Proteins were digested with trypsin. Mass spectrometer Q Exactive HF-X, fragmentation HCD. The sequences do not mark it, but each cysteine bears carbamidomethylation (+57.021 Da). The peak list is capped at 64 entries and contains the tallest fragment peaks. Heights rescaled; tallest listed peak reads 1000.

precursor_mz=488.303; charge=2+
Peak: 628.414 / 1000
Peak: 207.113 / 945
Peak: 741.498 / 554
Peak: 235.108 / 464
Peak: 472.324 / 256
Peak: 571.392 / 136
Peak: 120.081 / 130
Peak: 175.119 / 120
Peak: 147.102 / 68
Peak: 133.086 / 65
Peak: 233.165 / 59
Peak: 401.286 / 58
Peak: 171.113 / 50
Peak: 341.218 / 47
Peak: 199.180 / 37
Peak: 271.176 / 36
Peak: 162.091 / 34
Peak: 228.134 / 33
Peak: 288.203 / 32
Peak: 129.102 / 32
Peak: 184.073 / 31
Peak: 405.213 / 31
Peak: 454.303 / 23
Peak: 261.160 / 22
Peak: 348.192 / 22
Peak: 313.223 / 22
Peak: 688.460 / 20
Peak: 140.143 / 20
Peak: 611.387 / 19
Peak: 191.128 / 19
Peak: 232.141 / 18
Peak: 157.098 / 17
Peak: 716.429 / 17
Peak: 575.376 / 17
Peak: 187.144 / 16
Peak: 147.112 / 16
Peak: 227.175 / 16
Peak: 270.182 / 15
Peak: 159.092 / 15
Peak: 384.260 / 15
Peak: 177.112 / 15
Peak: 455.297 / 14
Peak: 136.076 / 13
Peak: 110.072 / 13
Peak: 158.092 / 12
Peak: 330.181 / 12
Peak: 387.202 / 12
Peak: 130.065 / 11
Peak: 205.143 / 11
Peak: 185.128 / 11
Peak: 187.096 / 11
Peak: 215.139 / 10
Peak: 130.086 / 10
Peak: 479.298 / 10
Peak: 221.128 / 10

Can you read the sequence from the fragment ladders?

The precursor is at m/z 488.303, its charge is 2+, and its neutral mass is 974.591 Da.

y ions, from the C-terminus, starting at water plus a proton (19.018):
y1 175.119: +156.101 = R
y2 288.203: +113.084 = L/I
y3 401.286: +113.083 = L/I
y4 472.324: +71.038 = A
y5 571.392: +99.068 = V
y6 628.414: +57.022 = G
y7 741.498: +113.084 = L/I
What remains between the final y ion and the whole peptide (MH+)? 234.10 = maybe A + Y, or F + S, or H + P; order not shown

b fragments, read from the N-terminus, starting with one proton (1.007):
b2 235.108: +234.101 = maybe A + Y, or F + S, or H + P; order not shown
b3 348.192: +113.084 = L/I
b4 405.213: +57.021 = G

Together the steps give [234.101]LGVALLR, with each open stretch written as its mass. Each L may be isoleucine.

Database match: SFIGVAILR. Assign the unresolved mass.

- SF: calculated 234.100, observed 234.101
Calculated mass 974.591 Da; observed 974.591 Da.

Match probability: 99%
Assigned peaks:
y1: 175.119
y2: 288.203
y3: 401.286
y4: 472.324
y5: 571.392
y6: 628.414
y7: 741.498
b2: 235.108
b3: 348.192
b4: 405.213
y1-NH3: 158.092
y2-NH3: 271.176
y3-NH3: 384.260
y4-NH3: 455.297
y6-NH3: 611.387
b3-H2O: 330.181
b4-H2O: 387.202
a2: 207.113
precursor-H2O++: 479.298
int. GV-CO: 129.102
int. GV: 157.098
int. IG: 171.113
int. AI: 185.128
int. IL-CO: 199.180
int. IL: 227.175
int. GVA: 228.134
int. FI-CO: 233.165
int. FI: 261.160
int. IGV: 270.182
int. IGVA: 341.218
imm(F): 120.081